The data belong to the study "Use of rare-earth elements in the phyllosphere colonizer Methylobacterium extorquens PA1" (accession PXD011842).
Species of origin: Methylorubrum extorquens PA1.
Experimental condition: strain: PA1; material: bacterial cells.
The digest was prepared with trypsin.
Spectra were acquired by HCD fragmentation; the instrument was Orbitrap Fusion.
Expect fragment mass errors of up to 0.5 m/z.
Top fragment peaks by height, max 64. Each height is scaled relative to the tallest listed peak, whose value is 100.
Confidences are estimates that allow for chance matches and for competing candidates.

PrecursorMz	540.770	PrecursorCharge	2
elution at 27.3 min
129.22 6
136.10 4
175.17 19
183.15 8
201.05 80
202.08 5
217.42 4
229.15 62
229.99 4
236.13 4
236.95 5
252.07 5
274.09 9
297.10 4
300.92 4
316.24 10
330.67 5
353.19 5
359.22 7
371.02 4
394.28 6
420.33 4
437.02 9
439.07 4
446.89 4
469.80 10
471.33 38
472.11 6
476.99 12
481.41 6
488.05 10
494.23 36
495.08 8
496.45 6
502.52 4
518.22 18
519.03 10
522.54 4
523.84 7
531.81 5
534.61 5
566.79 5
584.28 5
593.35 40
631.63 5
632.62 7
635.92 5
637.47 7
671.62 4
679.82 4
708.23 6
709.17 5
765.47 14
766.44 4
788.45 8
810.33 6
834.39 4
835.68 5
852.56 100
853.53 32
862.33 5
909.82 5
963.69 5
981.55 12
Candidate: VESGDVGYVR, 0.99
Calculated monoisotopic mass: 1079.5247 Da | From protein: Peptidase S41 (BK022_26465, A0A1S1NZK6) | Organism: Methylorubrum extorquens | Neutral mass: 1079.525 Da | Stretches of unproven order: G4-D5
Fragment assignments:
| m/z | ion |
|---|---|
| 852.56 | y8 |
| 201.05 | a2 |
| 229.15 | b2 |
| 593.35 | y5 |
| 494.23 | y4 |
| 853.53 | y8 13C |
| 175.17 | y1 |
| 765.47 | y7 |
| 981.55 | y9 |
| 316.24 | b3 |
| 488.05 | b5 |
| 274.09 | y2 |
| 437.02 | y3 |
| 495.08 | y4 13C |
| 766.44 | y7 13C |
| 420.33 | y3-NH3 |
| 834.39 | y8-H2O |
| 136.10 | immonium Y |